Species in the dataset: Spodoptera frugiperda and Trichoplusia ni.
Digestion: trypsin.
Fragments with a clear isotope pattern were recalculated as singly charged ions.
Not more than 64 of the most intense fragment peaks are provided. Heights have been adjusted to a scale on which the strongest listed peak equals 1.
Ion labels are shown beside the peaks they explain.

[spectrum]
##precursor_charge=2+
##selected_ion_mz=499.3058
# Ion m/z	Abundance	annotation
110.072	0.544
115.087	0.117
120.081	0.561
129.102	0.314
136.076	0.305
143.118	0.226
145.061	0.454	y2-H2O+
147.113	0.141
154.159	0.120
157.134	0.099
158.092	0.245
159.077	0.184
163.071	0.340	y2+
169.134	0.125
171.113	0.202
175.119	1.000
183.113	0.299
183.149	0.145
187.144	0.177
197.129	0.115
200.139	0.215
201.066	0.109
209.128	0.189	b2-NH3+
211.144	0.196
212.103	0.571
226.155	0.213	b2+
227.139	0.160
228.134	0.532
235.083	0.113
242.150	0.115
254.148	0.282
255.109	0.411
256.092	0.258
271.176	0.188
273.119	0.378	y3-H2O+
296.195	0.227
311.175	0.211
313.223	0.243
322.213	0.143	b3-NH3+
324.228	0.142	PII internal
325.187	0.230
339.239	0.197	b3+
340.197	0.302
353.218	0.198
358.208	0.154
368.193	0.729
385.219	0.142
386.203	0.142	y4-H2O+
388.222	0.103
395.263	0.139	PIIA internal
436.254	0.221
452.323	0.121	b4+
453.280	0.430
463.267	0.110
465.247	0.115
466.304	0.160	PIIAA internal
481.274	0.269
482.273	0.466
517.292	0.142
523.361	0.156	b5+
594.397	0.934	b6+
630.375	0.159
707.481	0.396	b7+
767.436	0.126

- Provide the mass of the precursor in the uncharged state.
  996.597 Da, where the mass equals 2 times (m/z − 1.00728).

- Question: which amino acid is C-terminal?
  Serine, S.

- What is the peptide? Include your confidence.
  KPIIAAIQGS
Confidence: 0.99

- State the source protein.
  Trifunctional enzyme subunit alpha, mitochondrial (SFRICE_012234, A0A2H1WAM2, Spodoptera frugiperda), residues 568 to 577 (other genes whose proteins hold it: 2).